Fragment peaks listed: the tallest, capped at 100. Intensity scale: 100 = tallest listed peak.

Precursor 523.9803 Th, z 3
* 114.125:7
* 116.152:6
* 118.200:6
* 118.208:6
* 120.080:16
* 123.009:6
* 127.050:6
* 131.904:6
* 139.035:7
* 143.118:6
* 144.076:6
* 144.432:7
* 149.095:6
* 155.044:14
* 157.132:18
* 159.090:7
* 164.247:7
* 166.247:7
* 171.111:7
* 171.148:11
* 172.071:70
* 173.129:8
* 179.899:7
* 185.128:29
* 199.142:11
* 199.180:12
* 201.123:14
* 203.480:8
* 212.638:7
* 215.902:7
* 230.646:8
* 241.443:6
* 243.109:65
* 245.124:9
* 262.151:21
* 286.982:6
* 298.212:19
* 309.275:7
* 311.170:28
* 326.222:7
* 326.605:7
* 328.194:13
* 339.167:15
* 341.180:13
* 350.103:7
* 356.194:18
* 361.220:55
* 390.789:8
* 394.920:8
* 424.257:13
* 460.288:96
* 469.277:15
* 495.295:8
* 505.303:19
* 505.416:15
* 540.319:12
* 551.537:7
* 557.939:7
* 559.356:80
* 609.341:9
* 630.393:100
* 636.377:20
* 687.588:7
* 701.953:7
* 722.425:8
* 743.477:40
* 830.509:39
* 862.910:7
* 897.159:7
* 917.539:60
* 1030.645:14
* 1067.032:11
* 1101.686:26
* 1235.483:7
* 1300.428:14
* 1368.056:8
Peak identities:
ion	m/z
int. AV-CO	143.118
a2+	144.076
b2-NH3+	155.044
int. AL-CO	157.132
int. AV	171.111
int. VV-CO	171.148
b2+	172.071
int. LS-CO	173.129
int. AL	185.128
int. VV	199.142
int. LS	201.123
y4++	230.646
b3+	243.109
y2-NH3+	245.124
y2+	262.151
int. ALL	298.212
b4-NH3+	339.167
b4+	356.194
y3+	361.220
y4+	460.288
b5+	469.277
b6+	540.319
y5+	559.356
y6+	630.393
b7-NH3+	636.377
b8-H2O+	722.425
y7+	743.477
y8+	830.509
y9+	917.539
Leading candidate: GNALLALSSLAVVVSR, very high
Mods: none
Theoretical neutral mass: 1568.9250 Da
Precursor mass error: -3.8 ppm
Backbone bonds with an ion: 13 of 15
Species: Homo sapiens
Observed mass: 1568.919 Da

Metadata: Organism of origin: Homo sapiens. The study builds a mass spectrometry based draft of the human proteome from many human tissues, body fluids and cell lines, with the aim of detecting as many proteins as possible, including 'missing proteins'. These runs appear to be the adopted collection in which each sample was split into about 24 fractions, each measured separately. The peptides result from digestion with trypsin. Ions fragmented via HCD.